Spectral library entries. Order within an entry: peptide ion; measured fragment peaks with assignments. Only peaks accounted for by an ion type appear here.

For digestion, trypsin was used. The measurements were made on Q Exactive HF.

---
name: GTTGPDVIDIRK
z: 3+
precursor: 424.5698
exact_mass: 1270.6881
mz: [416.295,531.322,644.405,478.280,506.791,213.086,270.107,858.501,743.472,159.076,557.318]
intensity: [999,959,663,558,297,247,214,189,188,176,165]
assignment: ["y3","y4","y5","y8(2+)","y9(2+)","internal-PD","internal-GPD","y7","y6","b2","y10(2+)"]
Est. probability: 0.99